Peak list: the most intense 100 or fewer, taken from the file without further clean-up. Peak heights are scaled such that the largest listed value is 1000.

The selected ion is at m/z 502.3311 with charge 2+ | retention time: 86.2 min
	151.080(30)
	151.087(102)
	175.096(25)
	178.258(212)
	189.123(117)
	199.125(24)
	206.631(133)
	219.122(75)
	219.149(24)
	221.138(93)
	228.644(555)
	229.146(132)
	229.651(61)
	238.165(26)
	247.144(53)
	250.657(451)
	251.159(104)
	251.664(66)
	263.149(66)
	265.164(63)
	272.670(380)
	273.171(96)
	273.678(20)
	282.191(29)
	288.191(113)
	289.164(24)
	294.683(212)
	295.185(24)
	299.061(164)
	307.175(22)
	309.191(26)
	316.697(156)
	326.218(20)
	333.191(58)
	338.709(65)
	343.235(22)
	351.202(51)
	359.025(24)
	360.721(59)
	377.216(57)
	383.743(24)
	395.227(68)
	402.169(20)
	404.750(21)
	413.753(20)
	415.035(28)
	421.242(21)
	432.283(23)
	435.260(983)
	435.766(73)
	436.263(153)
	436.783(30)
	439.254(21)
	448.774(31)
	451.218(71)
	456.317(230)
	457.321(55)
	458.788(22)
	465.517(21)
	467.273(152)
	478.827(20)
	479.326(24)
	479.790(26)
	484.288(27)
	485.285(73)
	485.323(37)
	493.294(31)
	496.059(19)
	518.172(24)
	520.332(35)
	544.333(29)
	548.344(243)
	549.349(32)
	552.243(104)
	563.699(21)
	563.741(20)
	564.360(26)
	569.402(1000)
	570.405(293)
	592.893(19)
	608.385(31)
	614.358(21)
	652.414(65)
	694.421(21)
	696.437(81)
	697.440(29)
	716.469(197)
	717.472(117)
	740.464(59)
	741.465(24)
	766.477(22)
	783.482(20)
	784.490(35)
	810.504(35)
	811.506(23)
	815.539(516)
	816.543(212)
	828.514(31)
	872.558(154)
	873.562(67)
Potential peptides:
1. KTLLLFVGL [0.99]
Modified residues: none
Theoretical neutral mass: 1002.6478 Da
Error: -0.1 ppm
Explained intensity: 46%
Cleavages seen: 6 of 8
Organism: Homo sapiens
Fragment annotation:
* 189.123 = y2
* 219.149 = internal FV-CO
* 247.144 = internal FV
* 288.191 = y3
* 343.235 = b3
* 435.260 = y4
* 436.263 = y4 13C
* 436.783 = b8(2+)
* 456.317 = b4
* 457.321 = b4 13C
* 548.344 = y5
* 549.349 = y5 13C
* 569.402 = b5
* 570.405 = b5 13C
* 716.469 = b6
* 717.472 = b6 13C
* 815.539 = b7
* 816.543 = b7 13C
* 872.558 = b8
* 873.562 = b8 13C

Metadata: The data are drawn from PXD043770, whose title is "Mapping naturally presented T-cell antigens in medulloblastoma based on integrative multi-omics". Sample source (organism): Homo sapiens. Digestion enzyme: none used. The peptide ions were fragmented by CID; the mass spectrometer was Orbitrap Fusion Lumos.